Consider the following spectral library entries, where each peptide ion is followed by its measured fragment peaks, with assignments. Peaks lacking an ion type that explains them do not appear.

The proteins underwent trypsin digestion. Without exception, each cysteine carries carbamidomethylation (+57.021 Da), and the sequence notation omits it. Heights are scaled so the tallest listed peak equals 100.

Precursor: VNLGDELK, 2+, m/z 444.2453
72.081=100% (imm(V))
84.081=4% (imm(K-17))
86.096=9% (imm(L/I))
129.102=4% (y1-18)
130.086=3% (y1-17)
147.113=6% (y1)
173.055=2% (internal GD)
186.124=4% (a2)
197.092=7% (b2-17)
214.118=17% (b2)
245.076=2% (internal DE)
260.197=8% (y2)
286.140=1% (internal LGD)
302.099=4% (internal GDE)
371.227=2% (y3-18)
389.240=3% (y3)
415.181=3% (internal LGDE)
504.267=3% (y4)
561.287=11% (y5)
674.371=9% (y6)
771.386=4% (y7-17)
788.415=6% (y7)
Chance of being right: 99%

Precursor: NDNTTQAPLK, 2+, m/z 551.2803
129.103=22% (y1-18)
202.082=27% (a2)
230.074=44% (b2)
260.196=38% (y2)
327.094=22% (b3-17)
357.247=100% (y3)
428.292=60% (y4)
556.339=41% (y5)
657.396=60% (y6)
758.437=38% (y7)
987.521=22% (y9)
Chance of being right: 99%

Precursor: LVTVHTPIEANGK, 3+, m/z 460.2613
110.071=53% (imm(H))
129.102=11% (y1-18)
130.086=2% (y1-17)
147.113=8% (y1)
173.129=16% (internal VT-28)
185.165=100% (a2)
186.123=3% (y2-18)
201.124=4% (internal VT)
204.134=16% (y2)
213.160=20% (b2)
237.134=8% (internal VH)
239.114=24% (internal HT)
301.149=3% (y3-17)
318.177=10% (y3)
320.173=3% (internal TVH-18)
338.181=25% (internal TVH)
389.214=11% (y4)
439.232=11% (internal TVHT)
518.256=11% (y5)
728.394=41% (y7)
829.445=19% (y8)
948.499=3% (y9-18)
966.502=4% (y9)
Chance of being right: 99%